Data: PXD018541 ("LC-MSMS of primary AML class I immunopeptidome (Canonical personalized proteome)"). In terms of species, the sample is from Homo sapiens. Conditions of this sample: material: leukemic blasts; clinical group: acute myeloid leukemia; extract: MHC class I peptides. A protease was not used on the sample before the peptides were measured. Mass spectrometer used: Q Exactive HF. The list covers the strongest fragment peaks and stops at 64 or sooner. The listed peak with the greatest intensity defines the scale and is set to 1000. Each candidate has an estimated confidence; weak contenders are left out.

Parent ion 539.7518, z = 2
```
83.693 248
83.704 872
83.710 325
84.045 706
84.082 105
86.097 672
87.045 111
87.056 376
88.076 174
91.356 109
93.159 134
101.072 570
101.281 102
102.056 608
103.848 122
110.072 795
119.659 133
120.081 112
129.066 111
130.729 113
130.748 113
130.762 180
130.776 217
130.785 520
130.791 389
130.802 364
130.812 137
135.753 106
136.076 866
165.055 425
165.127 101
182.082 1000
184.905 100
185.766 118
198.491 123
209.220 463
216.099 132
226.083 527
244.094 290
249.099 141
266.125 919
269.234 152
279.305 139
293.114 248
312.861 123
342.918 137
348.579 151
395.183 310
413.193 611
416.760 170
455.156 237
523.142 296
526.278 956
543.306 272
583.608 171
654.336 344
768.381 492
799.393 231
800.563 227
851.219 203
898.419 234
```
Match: HQFLQNEY
Confidence: high, 99%
Modified residues: none
Chemical formula: C49H67N13O15
Calculated mass: 1077.4880 Da
Explained intensity: 50%
Protein's organism: Homo sapiens
Observed mass: 1077.489 Da
Order taken from the database: H1-Q2
Ion assignments:
182.082: y1
266.125: b2
413.193: b3
526.278: b4
654.336: b5
768.381: b6
293.114: y2-H2O
249.099: b2-NH3
395.183: b3-H2O
84.045: imm. E-H2O
86.097: imm. L/I
87.056: imm. N
101.072: imm. Q
102.056: imm. E
110.072: imm. H
120.081: imm. F
136.076: imm. Y